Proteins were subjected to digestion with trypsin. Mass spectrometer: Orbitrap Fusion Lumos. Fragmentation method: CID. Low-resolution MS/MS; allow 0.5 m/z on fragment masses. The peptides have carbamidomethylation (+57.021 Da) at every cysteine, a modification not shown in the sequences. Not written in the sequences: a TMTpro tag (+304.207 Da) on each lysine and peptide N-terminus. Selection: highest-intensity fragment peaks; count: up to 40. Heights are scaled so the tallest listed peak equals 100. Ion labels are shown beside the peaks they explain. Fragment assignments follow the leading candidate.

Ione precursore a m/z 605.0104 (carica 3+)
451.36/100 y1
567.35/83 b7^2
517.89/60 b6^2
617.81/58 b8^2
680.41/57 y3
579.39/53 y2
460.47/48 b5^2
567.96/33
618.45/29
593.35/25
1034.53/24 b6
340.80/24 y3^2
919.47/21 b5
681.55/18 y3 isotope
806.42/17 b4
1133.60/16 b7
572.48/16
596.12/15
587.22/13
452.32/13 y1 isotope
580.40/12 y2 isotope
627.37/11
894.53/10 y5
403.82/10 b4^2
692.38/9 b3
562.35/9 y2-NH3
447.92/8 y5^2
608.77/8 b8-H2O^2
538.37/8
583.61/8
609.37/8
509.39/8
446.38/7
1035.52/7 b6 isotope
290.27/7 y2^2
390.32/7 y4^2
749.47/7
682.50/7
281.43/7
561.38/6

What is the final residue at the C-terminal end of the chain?
The residue is lysine (K).

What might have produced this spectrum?
NLCNIDVTQK, probability 99%

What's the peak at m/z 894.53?
Ion: y5. m/z: 894.53. Corresponds to the last 5 residues (DVTQK), charge 1+.